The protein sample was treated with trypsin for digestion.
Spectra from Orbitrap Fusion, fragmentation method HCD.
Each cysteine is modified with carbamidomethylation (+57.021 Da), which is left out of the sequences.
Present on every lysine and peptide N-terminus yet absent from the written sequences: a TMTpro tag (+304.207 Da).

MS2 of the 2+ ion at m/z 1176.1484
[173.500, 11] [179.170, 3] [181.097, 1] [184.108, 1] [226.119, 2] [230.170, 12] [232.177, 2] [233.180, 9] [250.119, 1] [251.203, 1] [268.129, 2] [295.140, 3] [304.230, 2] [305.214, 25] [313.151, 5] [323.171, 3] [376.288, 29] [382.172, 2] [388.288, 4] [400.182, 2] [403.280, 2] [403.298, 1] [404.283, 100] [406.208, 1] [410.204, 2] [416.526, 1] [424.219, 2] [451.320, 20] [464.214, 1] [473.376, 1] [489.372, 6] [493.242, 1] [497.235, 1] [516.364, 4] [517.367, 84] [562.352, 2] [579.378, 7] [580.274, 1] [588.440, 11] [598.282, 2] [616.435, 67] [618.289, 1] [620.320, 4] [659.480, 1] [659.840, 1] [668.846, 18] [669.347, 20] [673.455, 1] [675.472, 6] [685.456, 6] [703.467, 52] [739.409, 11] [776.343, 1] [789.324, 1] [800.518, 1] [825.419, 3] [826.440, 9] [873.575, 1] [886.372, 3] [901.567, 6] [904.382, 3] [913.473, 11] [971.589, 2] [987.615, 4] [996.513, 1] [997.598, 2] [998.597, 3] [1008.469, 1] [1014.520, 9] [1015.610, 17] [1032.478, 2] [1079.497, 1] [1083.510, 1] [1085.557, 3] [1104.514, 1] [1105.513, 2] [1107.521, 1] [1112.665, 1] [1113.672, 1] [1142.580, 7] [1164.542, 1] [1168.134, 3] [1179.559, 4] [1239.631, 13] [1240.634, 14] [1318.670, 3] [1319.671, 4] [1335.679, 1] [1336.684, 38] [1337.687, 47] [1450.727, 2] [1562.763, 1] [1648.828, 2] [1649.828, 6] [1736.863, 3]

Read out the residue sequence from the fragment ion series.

The precursor, m/z 1176.1484 with charge state 2+, has neutral mass 2350.282 Da.

y-ion series, C-terminus onward, starting at 19.018 (water plus a proton):
y1 451.320: +432.302 = K(+304.21)
y2 579.378: +128.058 = Q
y3 739.409: +160.031 = C(+57.02)
y4 826.440: +87.031 = S
y5 913.473: +87.033 = S
y6 1014.520: +101.047 = T
y7 1085.557: +71.037 = A
y8 1142.580: +57.023 = G
y9 1239.631: +97.051 = P
y10 1336.684: +97.053 = P
y11 1450.727: +114.043 = N
y13 1648.828: +198.101 = a gap (could be P + T, in either order)
Last y ion to MH+: 702.46 = a gap that this step does not resolve

b series, read from the N-terminus, starting from a proton (1.007):
b1 404.283: +403.276 = V with the terminal +304.21
b2 517.367: +113.084 = L/I
b3 616.435: +99.068 = V
b4 703.467: +87.032 = S
b5 800.518: +97.051 = P
b6 901.567: +101.049 = T
b7 1015.610: +114.043 = N
b8 1112.665: +97.055 = P

Result: VLVSPTNPPGATSSCQK, 2350.281 Da (calculated). Note that the steps do not separate L from I.

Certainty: 99%
Explained peaks: 451.320 -> y1 | 579.378 -> y2 | 739.409 -> y3 | 826.440 -> y4 | 913.473 -> y5 | 1014.520 -> y6 | 1085.557 -> y7 | 1142.580 -> y8 | 1239.631 -> y9 | 620.320 -> y9(2+) | 1336.684 -> y10 | 668.846 -> y10(2+) | 1450.727 -> y11 | 1648.828 -> y13 | 404.283 -> b1 | 517.367 -> b2 | 616.435 -> b3 | 703.467 -> b4 | 800.518 -> b5 | 901.567 -> b6 | 1015.610 -> b7 | 1112.665 -> b8 | 562.352 -> y2-17 | 996.513 -> y6-18 | 1318.670 -> y10-18 | 659.840 -> y10-18(2+) | 685.456 -> b4-18 | 997.598 -> b7-18 | 376.288 -> a1 | 489.372 -> a2 | 588.440 -> a3 | 675.472 -> a4 | 873.575 -> a6 | 987.615 -> a7 | 226.119 -> int(PGA) | 295.140 -> int(PTN-18) | 313.151 -> int(PTN) | 323.171 -> int(PPGA) | 400.182 -> int(SPTN) | 410.204 -> int(PTNP) | 424.219 -> int(PPGAT) | 305.214 -> cleaved tag | 669.347 -> y10(2+)+i | 1113.672 -> b8+i | 1240.634 -> y9+i | 1319.671 -> y10-18+i | 1337.687 -> y10+i